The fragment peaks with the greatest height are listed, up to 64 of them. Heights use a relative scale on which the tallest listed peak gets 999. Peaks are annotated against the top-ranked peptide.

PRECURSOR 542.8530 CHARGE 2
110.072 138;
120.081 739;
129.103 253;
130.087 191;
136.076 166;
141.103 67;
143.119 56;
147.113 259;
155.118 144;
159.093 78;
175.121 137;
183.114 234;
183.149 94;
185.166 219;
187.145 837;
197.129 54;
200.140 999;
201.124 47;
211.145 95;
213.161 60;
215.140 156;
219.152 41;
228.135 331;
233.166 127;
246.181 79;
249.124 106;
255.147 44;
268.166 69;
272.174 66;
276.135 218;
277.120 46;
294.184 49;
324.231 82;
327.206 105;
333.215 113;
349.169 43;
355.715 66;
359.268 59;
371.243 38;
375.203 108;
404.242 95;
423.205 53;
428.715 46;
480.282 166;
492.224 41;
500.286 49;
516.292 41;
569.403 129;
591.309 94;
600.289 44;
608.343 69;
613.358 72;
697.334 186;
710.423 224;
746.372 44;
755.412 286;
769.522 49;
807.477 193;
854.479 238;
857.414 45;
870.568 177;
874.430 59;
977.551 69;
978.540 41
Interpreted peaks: 129.103 [y1-H2O]; 130.087 [y1-NH3]; 147.113 [y1]; 187.145 [a2]; 197.129 [b2-H2O]; 215.140 [b2]; 246.181 [y2]; 324.231 [int(LPI)]; 359.268 [y3]; 569.403 [y5]; 613.358 [b6]; 769.522 [y7]; 870.568 [y8]
Possible identities:
1. TITSLPILVK (0.99)
Chemical formula: C51H93N11O14 | Monoisotopic mass: 1083.6903 Da | Mass error: +1.0 ppm | Bonds covered: 7 of 9 | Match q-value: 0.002 | Order taken from the database: T1-I2, S4-L5

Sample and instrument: The proteins were cleaved with trypsin. Acquired with HCD fragmentation.